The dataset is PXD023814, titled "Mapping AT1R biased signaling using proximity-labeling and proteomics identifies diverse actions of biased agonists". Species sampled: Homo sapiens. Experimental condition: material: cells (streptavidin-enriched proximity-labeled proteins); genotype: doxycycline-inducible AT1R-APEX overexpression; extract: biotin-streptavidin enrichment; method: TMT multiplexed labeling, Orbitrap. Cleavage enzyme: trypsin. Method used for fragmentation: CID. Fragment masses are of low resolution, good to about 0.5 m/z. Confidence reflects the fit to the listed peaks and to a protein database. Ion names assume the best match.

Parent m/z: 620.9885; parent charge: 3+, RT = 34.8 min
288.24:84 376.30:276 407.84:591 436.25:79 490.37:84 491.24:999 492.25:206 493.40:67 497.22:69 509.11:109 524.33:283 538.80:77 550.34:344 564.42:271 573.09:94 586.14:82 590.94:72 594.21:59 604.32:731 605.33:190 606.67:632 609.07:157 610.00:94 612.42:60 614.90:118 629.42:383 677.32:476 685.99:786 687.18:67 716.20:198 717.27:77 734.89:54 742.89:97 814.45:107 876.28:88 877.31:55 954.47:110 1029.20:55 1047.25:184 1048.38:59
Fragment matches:
y1 +K[+229.1629]	376.30
y2 +D	491.24
y3 +L	604.32
y5 +PI	814.45
y5^2+	407.84
y6^2+ +G	436.25
b3 +[+229.1629]-C[+57.0215]YY	716.20
b4 +C[+57.0215]	876.28
b6 +NG	1047.25
b6^2+	524.33
b8^2+ +PI	629.42
b9^2+ +L	685.99
b7^2+ or y8^2+	573.09
p-H2O^3+	614.90
y2 iso1	492.25
y3 iso1	605.33
b4 iso1	877.31
b6 iso1	1048.38
Rank 1: [+229.1629]-C[+57.0215]YYC[+57.0215]NGPILDK[+229.1629] (very likely, 90%)
Molecular formula: C77[13C]8H131N17[15N]2O23S2
Calculated monoisotopic mass: 1859.9316 Da
Precursor mass error: +6.5 ppm
Backbone bonds with an ion: 7 of 10
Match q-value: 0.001
Observed mass: 1859.944 Da
Order taken from the database: C1-Y3, P7-I8